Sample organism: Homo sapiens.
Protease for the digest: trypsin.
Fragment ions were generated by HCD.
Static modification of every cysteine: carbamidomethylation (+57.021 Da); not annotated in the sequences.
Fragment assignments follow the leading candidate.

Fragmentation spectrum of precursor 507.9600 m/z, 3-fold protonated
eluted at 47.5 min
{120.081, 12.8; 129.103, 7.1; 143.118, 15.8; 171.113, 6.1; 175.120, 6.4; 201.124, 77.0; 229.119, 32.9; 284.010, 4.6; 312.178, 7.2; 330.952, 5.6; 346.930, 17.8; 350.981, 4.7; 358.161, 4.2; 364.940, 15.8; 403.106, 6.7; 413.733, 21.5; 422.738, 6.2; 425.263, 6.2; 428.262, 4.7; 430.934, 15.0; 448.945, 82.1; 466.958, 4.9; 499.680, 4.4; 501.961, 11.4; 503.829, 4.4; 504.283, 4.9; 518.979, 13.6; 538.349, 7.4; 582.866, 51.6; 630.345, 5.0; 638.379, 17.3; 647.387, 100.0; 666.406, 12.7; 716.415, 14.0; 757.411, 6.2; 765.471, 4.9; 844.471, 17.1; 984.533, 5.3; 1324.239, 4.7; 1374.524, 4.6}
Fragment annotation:
175.120: y1
312.178: y2
425.263: y3
538.349: y4
666.406: y5
765.471: y6
503.829: y8++
582.866: y10++
647.387: y11++
229.119: b2
358.161: b3
757.411: b7
984.533: b9
638.379: y11-H2O++
201.124: a2
501.961: precursor-H2O+++
Sequence: DLESAKLVQILHR
Match confidence: probable
Molecular formula: C67H116N20O20
Monoisotopic mass: 1520.8675 Da
Precursor mass error: -6.1 ppm
Share of listed intensity explained: 54%
Bond coverage: 9 of 12
Protein match: Rap1 GTPase-GDP dissociation stimulator 1 (RAP1GDS1, P52306)
Position in protein: 528-540
Protein's organism: Homo sapiens
Measured neutral mass: 1520.858 Da
Order taken from the database: D1-L2, S4-A5, K6-L7